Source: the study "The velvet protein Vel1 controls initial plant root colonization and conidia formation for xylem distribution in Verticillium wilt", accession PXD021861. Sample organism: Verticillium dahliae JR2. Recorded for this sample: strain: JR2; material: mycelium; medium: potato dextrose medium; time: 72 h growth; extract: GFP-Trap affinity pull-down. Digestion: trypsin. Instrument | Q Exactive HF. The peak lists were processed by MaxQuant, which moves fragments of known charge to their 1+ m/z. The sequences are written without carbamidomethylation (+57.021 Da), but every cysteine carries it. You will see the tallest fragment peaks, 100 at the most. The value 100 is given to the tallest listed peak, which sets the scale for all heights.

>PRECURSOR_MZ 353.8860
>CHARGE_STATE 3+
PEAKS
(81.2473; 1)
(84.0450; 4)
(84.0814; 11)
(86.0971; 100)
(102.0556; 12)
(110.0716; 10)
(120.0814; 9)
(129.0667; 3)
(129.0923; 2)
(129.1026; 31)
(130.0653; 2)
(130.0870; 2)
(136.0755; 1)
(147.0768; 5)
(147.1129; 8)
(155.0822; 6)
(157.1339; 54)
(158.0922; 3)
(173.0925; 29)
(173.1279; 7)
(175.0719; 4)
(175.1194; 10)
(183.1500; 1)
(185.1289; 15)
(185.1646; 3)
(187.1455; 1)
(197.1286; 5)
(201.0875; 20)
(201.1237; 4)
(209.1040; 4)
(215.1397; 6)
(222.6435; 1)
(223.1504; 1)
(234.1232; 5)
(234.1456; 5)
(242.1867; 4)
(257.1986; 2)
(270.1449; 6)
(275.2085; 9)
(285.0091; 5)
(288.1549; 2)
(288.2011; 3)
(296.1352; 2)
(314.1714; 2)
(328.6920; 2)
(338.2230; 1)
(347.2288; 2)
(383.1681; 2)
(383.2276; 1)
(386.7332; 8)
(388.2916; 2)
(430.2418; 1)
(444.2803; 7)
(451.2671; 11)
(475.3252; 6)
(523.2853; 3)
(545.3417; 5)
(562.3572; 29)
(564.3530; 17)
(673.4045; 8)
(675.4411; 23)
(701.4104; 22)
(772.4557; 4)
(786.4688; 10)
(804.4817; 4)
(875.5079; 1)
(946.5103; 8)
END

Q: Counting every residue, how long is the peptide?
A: The peptide is 10 residues long.

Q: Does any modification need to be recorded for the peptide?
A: No, there is none to report.

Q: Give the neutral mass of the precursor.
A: Neutral mass: 1058.636 Da; formula: (m/z − 1.00728) × 3.

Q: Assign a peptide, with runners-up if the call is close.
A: ALAEISSLKK
Est. probability: 99%

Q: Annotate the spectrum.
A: 84.0450 -> immonium E-H2O; 84.0814 -> immonium K-NH3; 86.0971 -> immonium L/I; 102.0556 -> immonium E; 129.1026 -> y1-H2O; 130.0870 -> y1-NH3; 147.0768 -> int SS-CO; 147.1129 -> y1; 157.1339 -> a2; 173.0925 -> int AE-CO; 173.1279 -> int IS-CO; 175.0719 -> int SS; 185.1289 -> b2; 201.0875 -> int AE; 201.1237 -> int IS; 242.1867 -> int LK; 257.1986 -> y2-H2O; 270.1449 -> int ISS-H2O; 275.2085 -> y2; 288.1549 -> int ISS; 314.1714 -> int LAE; 338.2230 -> y6^2; 388.2916 -> y3; 475.3252 -> y4; 562.3572 -> y5; 675.4411 -> y6; 786.4688 -> y7-H2O; 804.4817 -> y7

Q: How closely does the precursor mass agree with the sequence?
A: With a calculated m/z of 353.8851, the error comes to +2.5 ppm.

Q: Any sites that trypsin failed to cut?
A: The missed-cleavage count is 1, with no cut after K9.

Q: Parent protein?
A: Nuclear segregation protein (BJF96_g3504, A0AA44WPT2), residues 155 to 164 (not unique: other genes encoding it, 1).